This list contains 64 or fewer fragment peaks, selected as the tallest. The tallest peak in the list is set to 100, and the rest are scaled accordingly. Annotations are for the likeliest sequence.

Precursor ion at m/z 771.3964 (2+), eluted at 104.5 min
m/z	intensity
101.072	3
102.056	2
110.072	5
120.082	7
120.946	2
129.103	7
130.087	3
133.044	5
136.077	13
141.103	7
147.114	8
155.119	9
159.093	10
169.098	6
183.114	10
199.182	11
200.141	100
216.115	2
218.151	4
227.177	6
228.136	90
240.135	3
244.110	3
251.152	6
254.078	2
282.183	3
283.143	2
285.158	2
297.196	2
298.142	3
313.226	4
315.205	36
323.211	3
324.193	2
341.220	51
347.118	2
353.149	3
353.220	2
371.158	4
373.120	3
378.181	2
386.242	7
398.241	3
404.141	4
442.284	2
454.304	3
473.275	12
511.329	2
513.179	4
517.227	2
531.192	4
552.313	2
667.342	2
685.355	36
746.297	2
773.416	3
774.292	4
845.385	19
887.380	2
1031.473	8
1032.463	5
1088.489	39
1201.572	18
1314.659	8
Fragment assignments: {"y1-H2O": 129.103, "y1-NH3": 130.087, "C(cam) immonium": 133.044, "internal AP-CO": 141.103, "y1": 147.114, "W immonium": 159.093, "internal AP": 169.098, "internal IL-CO": 199.182, "a2": 200.141, "internal GW-CO": 216.115, "y2": 218.151, "internal IL": 227.177, "b2": 228.136, "internal APA": 240.135, "internal GW": 244.110, "y3-H2O": 297.196, "a3": 313.226, "y3": 315.205, "b3-H2O": 323.211, "b3-NH3": 324.193, "b3": 341.220, "internal WC[Carbamidomethyl]": 347.118, "internal PDSA": 371.158, "internal C[Carbamidomethyl]PD": 373.120, "y4": 386.242, "internal GWC[Carbamidomethyl]": 404.141, "b4": 454.304, "y5": 473.275, "b5": 511.329, "internal LGWC[Carbamidomethyl]": 517.227, "y7-H2O": 667.342, "y7": 685.355, "y8": 845.385, "y9": 1031.473, "y10": 1088.489, "y11": 1201.572, "y12": 1314.659}
Best match: NILLGWC[Carbamidomethyl]PDSAPAK
Confidence: 99%
Competing matches: nothing close
Elemental formula: C69H108N18O20S; Error: +4.8 ppm; Matched intensity: 83%; From protein: Abp1p (ABP1, Q5AFA8); Location: 79-92; Protein's organism: Candida albicans; Neutral mass: 1540.778 Da; Residues whose order the peaks leave open: N1-I2, P8-D9

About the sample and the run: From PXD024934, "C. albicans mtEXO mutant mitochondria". Sampled organism(s): Candida albicans. Sample conditions: material: isolated mitochondria; extract: FASP trypsin digest. For digestion, trypsin was used. Acquisition details: instrument LTQ Orbitrap Elite, fragmentation HCD.